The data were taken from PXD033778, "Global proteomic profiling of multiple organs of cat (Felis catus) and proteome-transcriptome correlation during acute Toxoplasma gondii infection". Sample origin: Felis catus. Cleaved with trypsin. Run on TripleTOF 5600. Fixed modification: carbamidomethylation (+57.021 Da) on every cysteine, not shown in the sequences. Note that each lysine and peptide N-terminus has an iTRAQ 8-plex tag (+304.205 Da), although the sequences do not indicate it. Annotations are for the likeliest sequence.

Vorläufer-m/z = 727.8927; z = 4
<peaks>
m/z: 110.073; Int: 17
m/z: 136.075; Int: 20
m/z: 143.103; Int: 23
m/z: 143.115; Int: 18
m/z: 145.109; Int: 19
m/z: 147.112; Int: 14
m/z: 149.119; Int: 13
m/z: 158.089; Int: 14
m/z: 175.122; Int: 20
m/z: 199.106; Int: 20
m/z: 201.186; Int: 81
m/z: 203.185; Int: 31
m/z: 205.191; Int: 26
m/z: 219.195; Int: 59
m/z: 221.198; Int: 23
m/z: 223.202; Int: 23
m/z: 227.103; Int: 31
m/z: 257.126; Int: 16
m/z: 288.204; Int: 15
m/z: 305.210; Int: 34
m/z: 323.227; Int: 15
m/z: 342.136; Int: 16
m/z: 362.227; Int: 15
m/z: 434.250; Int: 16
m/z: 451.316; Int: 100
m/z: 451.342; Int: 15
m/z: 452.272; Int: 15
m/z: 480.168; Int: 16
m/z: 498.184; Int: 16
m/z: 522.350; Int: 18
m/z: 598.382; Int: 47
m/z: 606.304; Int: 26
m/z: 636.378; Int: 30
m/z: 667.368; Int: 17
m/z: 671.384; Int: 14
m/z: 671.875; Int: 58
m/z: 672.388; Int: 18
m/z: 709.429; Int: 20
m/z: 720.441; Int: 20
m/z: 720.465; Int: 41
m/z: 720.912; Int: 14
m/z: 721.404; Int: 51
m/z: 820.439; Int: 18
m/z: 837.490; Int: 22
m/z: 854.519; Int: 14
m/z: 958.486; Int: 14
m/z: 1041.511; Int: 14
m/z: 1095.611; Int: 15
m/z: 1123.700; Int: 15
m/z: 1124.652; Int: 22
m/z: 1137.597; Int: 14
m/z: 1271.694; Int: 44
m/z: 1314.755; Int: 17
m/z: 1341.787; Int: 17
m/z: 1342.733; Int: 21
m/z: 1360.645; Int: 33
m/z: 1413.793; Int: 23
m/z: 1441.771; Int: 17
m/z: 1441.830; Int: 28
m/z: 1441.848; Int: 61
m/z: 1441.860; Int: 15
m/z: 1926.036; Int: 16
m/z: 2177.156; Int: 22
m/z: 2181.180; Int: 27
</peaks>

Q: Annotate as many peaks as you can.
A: y1 +K at 451.316, y2 +F at 598.382, y4 +QQ at 854.519, b1 +E at 434.250, b4 +KEE at 1124.652, b5 +F at 1271.694, b6 +A at 1342.733, b6++ at 671.875, b7 +V at 1441.830, b7++ at 721.404, y3-NH3 at 709.429, y4-NH3 at 837.490, tag ion at 305.210

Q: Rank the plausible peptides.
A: EKEEFAVPENSSVQQFK
How sure: strong